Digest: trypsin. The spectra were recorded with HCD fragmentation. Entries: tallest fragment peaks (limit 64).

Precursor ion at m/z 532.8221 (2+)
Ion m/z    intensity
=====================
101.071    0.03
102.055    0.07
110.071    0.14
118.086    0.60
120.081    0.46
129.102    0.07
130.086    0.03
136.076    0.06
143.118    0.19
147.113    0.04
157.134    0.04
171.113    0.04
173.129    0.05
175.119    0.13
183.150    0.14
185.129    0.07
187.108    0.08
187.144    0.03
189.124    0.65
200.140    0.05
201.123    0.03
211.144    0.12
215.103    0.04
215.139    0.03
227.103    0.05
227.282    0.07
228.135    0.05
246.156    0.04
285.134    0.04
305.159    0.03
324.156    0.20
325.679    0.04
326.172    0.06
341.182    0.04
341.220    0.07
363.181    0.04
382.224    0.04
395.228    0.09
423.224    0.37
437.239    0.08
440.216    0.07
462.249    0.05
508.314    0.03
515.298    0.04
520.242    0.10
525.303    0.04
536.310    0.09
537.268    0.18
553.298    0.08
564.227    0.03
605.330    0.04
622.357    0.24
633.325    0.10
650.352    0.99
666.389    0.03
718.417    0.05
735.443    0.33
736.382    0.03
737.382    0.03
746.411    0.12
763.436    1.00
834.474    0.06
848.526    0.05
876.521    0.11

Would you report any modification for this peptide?
Negative.

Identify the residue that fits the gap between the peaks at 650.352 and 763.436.
Taking the difference yields 113.084, in agreement with leucine or isoleucine (L/I), residue mass 113.084.

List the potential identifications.
LPPEVNLIAV, high, 99%

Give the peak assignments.
* 118.09 = y(1)
* 189.12 = y(2)
* 211.14 = b(2)
* 437.24 = b(4)
* 536.31 = b(5)
* 650.35 = b(6)
* 763.44 = b(7)
* 876.52 = b(8)
* 171.11 = y(2)-H2O
* 633.33 = b(6)-NH3
* 746.41 = b(7)-NH3
* 183.15 = a(2)
* 508.31 = a(5)
* 622.36 = a(6)
* 735.44 = a(7)
* 848.53 = a(8)
* 157.13 = internal IA-CO
* 185.13 = internal IA
* 200.14 = internal NL-CO
* 227.10 = internal PE
* 228.14 = internal NL
* 324.16 = internal PPE
* 326.17 = internal PEV
* 341.22 = internal NLI
* 423.22 = internal PPEV
* 440.22 = internal PEVN
* 537.27 = internal PPEVN
* 553.30 = internal PEVNL
* 102.06 = imm E

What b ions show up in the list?
b2, b4, b5, b6, b7 and b8.